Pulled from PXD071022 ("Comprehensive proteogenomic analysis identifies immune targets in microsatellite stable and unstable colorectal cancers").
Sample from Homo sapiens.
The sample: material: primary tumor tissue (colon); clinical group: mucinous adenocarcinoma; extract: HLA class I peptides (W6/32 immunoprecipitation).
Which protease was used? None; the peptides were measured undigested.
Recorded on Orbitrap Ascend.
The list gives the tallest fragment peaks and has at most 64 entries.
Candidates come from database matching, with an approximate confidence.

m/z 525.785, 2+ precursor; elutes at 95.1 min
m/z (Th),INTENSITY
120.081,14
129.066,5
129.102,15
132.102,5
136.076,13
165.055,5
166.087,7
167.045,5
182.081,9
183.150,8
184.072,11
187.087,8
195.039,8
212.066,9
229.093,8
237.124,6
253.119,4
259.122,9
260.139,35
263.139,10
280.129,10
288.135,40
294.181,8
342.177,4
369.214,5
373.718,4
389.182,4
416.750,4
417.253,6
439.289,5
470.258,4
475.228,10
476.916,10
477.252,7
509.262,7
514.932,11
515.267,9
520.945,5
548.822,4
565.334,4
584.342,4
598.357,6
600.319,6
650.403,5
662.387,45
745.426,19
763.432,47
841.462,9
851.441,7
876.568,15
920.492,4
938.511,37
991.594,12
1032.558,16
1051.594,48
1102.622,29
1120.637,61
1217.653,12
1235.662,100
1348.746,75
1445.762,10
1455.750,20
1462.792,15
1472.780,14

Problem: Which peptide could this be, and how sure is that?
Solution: TWTPSALKF 99%

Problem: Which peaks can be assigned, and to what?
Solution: 763.432: y7, 662.387: y6, 288.135: b2, 260.139: a2, 745.426: y7-H2O, 120.081: Imm-F, 294.181: y2, 166.087: y1, 369.214: int PSAL, 389.182: b3, 565.334: y5

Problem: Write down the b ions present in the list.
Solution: b2 and b3.

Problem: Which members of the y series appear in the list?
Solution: y1, y2, y5, y6 and y7.

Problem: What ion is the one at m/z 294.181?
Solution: The ion at m/z 294.181 is y2, corresponding to the last 2 residues (KF), charge 1+.